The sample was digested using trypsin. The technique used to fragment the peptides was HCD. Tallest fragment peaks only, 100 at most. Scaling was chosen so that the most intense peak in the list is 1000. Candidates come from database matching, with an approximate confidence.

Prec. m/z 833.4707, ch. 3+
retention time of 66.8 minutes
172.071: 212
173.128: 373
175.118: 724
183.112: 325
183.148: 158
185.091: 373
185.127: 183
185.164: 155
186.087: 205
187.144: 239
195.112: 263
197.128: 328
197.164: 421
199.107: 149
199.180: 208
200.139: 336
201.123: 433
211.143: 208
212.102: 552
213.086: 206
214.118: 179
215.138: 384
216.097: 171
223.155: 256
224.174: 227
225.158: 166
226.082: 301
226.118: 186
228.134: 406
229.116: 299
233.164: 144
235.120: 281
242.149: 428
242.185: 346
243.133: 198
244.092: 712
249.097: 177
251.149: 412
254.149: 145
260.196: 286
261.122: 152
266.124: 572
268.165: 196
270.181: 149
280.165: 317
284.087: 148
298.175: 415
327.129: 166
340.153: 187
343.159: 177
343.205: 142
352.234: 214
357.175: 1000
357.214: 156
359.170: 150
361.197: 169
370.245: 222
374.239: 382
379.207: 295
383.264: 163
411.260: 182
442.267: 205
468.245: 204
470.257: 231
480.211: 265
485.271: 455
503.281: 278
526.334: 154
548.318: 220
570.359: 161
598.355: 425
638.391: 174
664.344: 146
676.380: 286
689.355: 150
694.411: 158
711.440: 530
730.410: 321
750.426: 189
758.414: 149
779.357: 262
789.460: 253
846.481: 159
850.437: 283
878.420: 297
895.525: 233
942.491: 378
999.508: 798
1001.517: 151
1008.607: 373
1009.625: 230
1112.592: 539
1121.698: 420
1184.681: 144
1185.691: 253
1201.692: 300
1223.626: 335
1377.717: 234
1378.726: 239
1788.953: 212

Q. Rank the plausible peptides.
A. KLQDILPSIIHQLGPDNLENLK
Match confidence: 99%

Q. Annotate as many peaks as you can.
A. 357.175: int. LQD | 999.508: y9 | 1112.592: y10 | 711.440: b6 | 485.271: b4 | 598.355: b5 | 1121.698: b10 | 298.175: int. LPS | 374.239: y3 | 942.491: y8 | 1008.607: b9 | 242.185: b2 | 1223.626: y11-17 | 730.410: y6 | 280.165: int. LPS-18 | 379.207: int. IHQ | 260.196: y2 | 676.380: int. PSIIHQ | 503.281: y4 | 1378.726: y12 13C | 1377.717: y12 | 895.525: b8 | 470.257: int. LQDI | 224.174: b2-18 | 370.245: b3 | 548.318: int. PSIIH | 352.234: b3-18 | 468.245: b4-17 | 268.165: int. LGP | 411.260: int. ILPS | 343.159: int. DNL | 327.129: int. PDN | 225.158: b2-17 | 570.359: a5 | 694.411: b6-17 | 357.214: y3-17 | 689.355: y12^2+

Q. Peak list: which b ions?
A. b2, b3, b4, b5, b6, b8, b9 and b10.

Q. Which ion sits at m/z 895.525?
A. m/z 895.525 is assigned as b8, that is, the first 8 residues (KLQDILPS), charge 1+.